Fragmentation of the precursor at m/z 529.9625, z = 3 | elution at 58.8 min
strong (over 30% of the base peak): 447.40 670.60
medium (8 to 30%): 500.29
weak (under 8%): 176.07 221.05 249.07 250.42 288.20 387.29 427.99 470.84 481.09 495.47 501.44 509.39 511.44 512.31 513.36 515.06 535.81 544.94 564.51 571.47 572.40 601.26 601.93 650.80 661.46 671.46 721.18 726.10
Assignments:
- 387.29: y3
- 571.47: y5
- 670.60: y12²⁺
- 447.40: y12³⁺
- 249.07: b2
- 509.39: b9²⁺
- 544.94: b10²⁺
- 601.26: b11²⁺
- 221.05: a2
- 572.40: y5 isotope
Peptide: FTPDEAKDLAIVLR
Conf.: 99%
Alternatives: n/a
Precursor mass error: -0.7 ppm | Bonds covered: 4 of 13

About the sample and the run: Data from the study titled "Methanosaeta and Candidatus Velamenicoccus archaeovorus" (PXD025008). Sample details: run type: fraction series; organism: Methanosaeta and Candidatus Velamenicoccus archaeovorus (enrichment culture); material: cells; medium: methanogenic medium with limonene as carbon source; extract: 10 000 S pellet (10kS cells); fraction: gel slice 01. Proteolytic enzyme: trypsin. How were the spectra acquired? On LTQ Orbitrap Velos, using CID. Fragment tolerance: 0.5 m/z.